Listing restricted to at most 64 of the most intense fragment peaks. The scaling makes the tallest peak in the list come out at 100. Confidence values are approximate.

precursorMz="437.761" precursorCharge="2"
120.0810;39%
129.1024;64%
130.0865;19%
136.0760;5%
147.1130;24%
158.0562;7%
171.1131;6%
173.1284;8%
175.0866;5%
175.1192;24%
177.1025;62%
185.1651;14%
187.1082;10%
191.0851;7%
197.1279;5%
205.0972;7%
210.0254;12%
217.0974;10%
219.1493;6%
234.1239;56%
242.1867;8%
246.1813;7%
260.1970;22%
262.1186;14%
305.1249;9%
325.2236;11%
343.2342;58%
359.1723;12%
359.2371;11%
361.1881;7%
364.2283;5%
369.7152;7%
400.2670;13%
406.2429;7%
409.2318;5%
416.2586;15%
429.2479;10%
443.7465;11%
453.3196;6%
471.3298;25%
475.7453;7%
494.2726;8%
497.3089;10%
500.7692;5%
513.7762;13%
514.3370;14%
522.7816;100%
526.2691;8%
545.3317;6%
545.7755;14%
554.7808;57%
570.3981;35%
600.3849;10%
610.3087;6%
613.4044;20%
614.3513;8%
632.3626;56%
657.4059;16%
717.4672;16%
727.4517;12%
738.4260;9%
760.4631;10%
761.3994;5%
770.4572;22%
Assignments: 147.1130 (y1 +K), 246.1813 (y2 +V), 343.2342 (y3 +P), 471.3298 (y4 +K), 570.3981 (y5 +V), 717.4672 (y6 +F), 359.2371 (y6²⁺), 158.0562 (b1 +(carb)-N), 305.1249 (b2 +F), 129.1024 (y1-H2O), 130.0865 (y1-NH3), 325.2236 (y3-H2O), 453.3196 (y4-H2O), 429.2479 (precursor-NH3²⁺), 120.0810 (immonium F)
Likeliest peptide: (carb)-NFVKPVK
Confidence: 0.90
PTMs: carbamylation on the N-terminus | Intensity explained: 30% | Backbone bonds with an ion: 6 of 6 | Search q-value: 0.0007

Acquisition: In terms of species, the sample is from Dehalococcoides mccartyi CBDB1. Experimental condition: strain: CBDB1; material: cells; medium: carbonate-buffered synthetic medium with acetate, hydrogen and 1,2,3-trichlorobenzene. Digestion: trypsin.